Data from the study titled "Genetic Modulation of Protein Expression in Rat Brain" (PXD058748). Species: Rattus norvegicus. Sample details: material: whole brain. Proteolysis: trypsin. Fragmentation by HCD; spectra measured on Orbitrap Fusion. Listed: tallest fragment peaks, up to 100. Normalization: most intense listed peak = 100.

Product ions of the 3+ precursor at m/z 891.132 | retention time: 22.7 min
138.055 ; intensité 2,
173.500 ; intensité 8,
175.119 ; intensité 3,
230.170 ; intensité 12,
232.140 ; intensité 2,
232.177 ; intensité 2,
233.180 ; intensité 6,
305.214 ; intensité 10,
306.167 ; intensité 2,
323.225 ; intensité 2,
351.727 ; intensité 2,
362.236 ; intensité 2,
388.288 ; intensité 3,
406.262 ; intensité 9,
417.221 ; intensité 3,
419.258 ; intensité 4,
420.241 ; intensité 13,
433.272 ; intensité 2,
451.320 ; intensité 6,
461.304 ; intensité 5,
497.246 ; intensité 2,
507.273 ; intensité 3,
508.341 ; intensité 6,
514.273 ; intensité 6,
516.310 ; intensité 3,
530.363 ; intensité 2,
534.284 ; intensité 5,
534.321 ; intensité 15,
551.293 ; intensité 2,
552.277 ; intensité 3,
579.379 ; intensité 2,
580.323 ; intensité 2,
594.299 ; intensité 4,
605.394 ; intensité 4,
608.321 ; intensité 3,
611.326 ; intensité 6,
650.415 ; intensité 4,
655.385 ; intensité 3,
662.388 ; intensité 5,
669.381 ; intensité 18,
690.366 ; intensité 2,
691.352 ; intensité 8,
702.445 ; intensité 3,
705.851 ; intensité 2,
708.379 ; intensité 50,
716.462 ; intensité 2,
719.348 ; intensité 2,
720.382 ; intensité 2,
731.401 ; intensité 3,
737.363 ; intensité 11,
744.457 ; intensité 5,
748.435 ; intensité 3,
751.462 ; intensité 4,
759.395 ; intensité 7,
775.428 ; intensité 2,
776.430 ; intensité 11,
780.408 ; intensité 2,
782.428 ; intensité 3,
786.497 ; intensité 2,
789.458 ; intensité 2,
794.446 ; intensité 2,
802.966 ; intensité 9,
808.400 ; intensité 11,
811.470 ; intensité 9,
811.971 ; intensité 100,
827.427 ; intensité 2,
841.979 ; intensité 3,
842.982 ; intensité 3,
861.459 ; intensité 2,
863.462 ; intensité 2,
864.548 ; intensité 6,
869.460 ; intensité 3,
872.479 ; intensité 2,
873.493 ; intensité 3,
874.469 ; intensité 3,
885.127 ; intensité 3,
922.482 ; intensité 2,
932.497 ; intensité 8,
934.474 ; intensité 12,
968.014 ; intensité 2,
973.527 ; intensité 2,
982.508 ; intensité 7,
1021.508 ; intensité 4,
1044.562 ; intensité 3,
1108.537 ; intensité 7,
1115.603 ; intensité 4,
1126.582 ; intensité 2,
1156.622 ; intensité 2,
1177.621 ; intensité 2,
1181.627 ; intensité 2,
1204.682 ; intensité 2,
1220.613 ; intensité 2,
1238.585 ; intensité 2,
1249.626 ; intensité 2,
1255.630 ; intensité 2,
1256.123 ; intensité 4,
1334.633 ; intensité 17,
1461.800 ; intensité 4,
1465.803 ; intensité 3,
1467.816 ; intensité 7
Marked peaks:
175.119 y1 +R
232.140 y2 +G
417.221 y4 +GQ
514.273 y5 +P
611.326 y6 +P
306.167 y6^2
708.379 y7 +P
934.474 y9 +PE
1021.508 y10 +S
1108.537 y11 +S
1334.633 y13 +PE
932.497 y15^2 +PK(tmtpro)
968.014 y16^2 +A
1126.582 y19^2 +STE
420.241 b1 +(tmtpro)-D
507.273 b2 +S
608.321 b3 +T
737.363 b4 +E
808.400 b5 +A
669.381 b7^2 +PK(tmtpro)
782.428 b9^2 +PE
869.460 b11^2 +SS
982.508 b13^2 +PE
497.246 y5-17
594.299 y6-17
691.352 y7-17
719.348 b4-18
580.323 a3
780.408 a5
885.127 prec-18^3
305.214 tag ion
Ranking: {"(tmtpro)-DSTEAPK(tmtpro)PESSPEPPPGQGR": 0.99}
Modified residues: a TMTpro tag on the N-terminus and a TMTpro tag on K7 | Elemental formula: C102[13C]14H185N27[15N]4O40 | Calculated mass: 2670.3746 Da | Share of listed intensity explained: 39% | Backbone bonds with an ion: 15 of 19 | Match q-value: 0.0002 | Precursor neutral mass: 2670.374 Da | Order not shown by the fragments: P6-K7, P8-E9, P12-E13, G17-Q18